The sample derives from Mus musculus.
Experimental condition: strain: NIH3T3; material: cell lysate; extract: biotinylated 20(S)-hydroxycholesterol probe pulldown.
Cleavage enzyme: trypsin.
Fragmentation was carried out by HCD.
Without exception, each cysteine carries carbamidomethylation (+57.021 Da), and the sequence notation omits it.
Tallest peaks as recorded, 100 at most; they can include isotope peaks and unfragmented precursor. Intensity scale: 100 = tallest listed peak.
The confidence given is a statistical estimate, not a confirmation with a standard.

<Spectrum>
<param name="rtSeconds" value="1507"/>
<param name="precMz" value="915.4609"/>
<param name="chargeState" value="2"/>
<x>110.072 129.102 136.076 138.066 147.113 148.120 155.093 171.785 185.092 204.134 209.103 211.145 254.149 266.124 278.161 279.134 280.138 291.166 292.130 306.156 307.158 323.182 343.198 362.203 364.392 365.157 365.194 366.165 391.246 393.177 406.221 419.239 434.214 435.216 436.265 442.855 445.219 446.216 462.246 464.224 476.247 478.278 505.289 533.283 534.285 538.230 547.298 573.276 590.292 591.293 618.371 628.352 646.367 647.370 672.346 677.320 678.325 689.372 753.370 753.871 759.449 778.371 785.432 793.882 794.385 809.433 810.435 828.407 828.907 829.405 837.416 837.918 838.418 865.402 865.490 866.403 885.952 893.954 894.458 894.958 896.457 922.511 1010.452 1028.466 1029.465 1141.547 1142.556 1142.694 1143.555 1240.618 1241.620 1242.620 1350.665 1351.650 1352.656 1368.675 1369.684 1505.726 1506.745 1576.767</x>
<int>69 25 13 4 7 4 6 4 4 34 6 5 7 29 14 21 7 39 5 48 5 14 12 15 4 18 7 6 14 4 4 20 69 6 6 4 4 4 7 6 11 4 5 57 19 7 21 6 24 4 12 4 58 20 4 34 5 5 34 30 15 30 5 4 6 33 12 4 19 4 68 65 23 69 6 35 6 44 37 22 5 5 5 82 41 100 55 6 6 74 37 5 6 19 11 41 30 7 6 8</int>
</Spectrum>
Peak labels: 147.11: y1 +K, 204.13: y2 +G, 291.17: y3 +S, 362.20: y4 +A, 476.25: y5 +N, 590.29: y7 +GG, 677.32: y8 +S, 778.37: y9 +T, 865.40: y10 +S, 1028.47: y11 +Y, 1141.55: y12 +L, 1368.68: y14 +QV, 1505.73: y15 +H, 753.37: y15++, 1576.77: y16 +A, 837.42: y17++ +P, 254.15: b2 +(+43.01)-IP, 462.25: b4 +AH, 689.37: b6 +QV, 1240.62: b11, 1010.45: y11-H2O, 1350.67: y14-H2O, 1351.65: y14-NH3, 828.41: y17-H2O++, 828.91: y17-NH3++, 573.28: b5-NH3, 672.35: b6-NH3, 785.43: b7-NH3, 129.10: a1, 209.10: int AH, 266.12: int HQ, 306.16: int PAH, 365.19: int HQV, 434.21: int PAHQ, 478.28: int HQVL, 533.28: int PAHQV, 646.37: int PAHQVL, 110.07: Imm-H, 136.08: Imm-Y, 307.16: int PAH isotope, 435.22: int PAHQ isotope, 534.29: int PAHQV isotope, 591.29: y7 isotope, 647.37: int PAHQVL isotope, 678.33: y8 isotope, 753.87: y15++ isotope, 829.41: y17-NH3++ isotope, 837.92: y17++ isotope, 838.42: y17++ 2nd isotope, 866.40: y10 isotope, 1029.47: y11 isotope, 1142.56: y12 isotope, 1143.56: y12 2nd isotope, 1241.62: b11 isotope, 1242.62: b11 2nd isotope, 1352.66: y14-NH3 isotope, 1369.68: y14 isotope
Peptide: (+43.01)-IPAHQVLYSTSGGNASGK
ID confidence: highly likely, 85%
Modified residues: carbamylation on the N-terminus | Formula: C78H124N24O27 | Calculated monoisotopic mass: 1828.9068 Da | Bond coverage: 15 of 17 | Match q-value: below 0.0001 | Order not fixed by the main ion series: Q5-V6